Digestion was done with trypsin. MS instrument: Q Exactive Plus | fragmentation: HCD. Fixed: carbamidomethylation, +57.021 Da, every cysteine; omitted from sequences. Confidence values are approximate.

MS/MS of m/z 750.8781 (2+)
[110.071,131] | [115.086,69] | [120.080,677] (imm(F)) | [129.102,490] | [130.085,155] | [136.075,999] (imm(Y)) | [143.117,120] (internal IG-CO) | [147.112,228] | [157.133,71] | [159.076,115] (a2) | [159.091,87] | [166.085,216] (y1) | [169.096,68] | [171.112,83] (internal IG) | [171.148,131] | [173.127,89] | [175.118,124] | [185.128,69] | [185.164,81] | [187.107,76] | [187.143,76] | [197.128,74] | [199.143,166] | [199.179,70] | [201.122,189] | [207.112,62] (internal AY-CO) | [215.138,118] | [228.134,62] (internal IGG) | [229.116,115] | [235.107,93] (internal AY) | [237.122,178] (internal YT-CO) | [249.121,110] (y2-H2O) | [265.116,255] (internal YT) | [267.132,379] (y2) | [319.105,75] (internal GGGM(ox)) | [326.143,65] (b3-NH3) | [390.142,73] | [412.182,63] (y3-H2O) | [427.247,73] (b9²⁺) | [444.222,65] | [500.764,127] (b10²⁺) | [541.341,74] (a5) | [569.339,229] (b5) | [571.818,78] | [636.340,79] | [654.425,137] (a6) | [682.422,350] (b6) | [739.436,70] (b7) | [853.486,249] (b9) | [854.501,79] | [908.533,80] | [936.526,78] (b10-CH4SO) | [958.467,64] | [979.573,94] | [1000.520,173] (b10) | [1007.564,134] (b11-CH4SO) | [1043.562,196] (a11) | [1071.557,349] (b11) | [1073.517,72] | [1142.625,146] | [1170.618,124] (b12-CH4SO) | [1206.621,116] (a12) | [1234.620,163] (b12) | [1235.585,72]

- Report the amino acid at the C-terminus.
  Phenylalanine (F)

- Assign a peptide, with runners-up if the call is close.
  1. ADRLLIGGGM(ox)AYTF	secure, 99%

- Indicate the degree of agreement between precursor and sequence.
  Against the calculated m/z of 750.8794, the error is -1.7 ppm.

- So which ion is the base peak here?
  The ion at m/z 136.075 is imm(Y), corresponding to the immonium ion of tyrosine.

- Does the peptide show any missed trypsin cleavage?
  Yes; the enzyme missed 1, after R3.

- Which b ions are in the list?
  b5, b6, b7, b9, b10, b11 and b12.